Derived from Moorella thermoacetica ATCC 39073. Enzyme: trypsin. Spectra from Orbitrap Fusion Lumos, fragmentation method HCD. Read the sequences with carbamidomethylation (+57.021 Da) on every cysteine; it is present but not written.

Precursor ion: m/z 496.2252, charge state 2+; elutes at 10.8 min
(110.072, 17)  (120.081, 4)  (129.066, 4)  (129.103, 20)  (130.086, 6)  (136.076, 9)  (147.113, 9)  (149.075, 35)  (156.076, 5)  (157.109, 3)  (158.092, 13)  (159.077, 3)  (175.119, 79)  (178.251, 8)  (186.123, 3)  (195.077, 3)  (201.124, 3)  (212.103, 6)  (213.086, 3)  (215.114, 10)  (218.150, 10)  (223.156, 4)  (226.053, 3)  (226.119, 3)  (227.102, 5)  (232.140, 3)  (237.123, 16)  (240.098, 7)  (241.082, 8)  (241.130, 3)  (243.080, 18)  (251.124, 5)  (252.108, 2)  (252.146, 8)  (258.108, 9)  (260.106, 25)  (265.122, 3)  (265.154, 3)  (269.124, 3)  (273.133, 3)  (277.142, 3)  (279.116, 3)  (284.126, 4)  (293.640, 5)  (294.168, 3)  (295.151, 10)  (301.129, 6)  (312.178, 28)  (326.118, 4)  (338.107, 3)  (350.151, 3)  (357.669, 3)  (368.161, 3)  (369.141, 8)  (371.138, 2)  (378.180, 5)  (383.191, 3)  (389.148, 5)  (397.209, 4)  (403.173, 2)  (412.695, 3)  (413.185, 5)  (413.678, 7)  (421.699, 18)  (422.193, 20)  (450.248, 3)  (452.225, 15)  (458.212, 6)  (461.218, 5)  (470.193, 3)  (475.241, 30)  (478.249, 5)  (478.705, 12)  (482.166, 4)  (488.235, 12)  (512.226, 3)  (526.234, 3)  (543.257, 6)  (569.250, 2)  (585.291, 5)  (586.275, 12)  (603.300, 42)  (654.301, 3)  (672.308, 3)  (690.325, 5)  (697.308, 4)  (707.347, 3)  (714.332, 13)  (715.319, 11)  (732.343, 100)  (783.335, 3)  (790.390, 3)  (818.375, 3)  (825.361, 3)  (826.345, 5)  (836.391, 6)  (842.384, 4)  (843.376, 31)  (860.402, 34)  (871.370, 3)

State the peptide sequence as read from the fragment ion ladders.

At charge 2+, a precursor m/z of 496.2252 gives a neutral mass of 990.436 Da.

The y series goes from the C-terminus, and its starting value is water plus a proton (19.018):
y1 175.119: +156.101 = R
y2 312.178: +137.059 = H
y3 475.241: +163.063 = Y
y4 603.300: +128.059 = Q
y5 732.343: +129.043 = E
y6 860.402: +128.059 = Q
From the end of the y ladder to the whole peptide (MH+): 131.04 = M

With a proton (1.007) as the starting point, the b ladder from the N-terminus reads:
b2 260.106: +259.099 = a gap consistent with C(+57.02) + V, or M + Q
b3 389.148: +129.042 = E

Sequence matched: MQEQYHR (theoretical mass 990.434 Da).

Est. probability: 0.99
Peaks accounted for:
110.072: immonium H
136.076: immonium Y
157.109: y1-H2O
158.092: y1-NH3
175.119: y1
240.098: internal QE-H2O
243.080: b2-NH3
258.108: internal QE
260.106: b2
273.133: internal YH-CO
293.640: y4-NH3²⁺
294.168: y2-H2O
295.151: y2-NH3
301.129: internal YH
312.178: y2
357.669: y5-H2O²⁺
371.138: b3-H2O
389.148: b3
421.699: y6-H2O²⁺
422.193: y6-NH3²⁺
458.212: y3-NH3
475.241: y3
585.291: y4-H2O
586.275: y4-NH3
603.300: y4
714.332: y5-H2O
715.319: y5-NH3
732.343: y5
842.384: y6-H2O
843.376: y6-NH3
860.402: y6
Apparently also in the isolation window: REQEFQR/2 at m/z 496.75, with y3 450.248, b4 543.257, b5 690.325, y5 707.347, b6 818.375, y6 836.391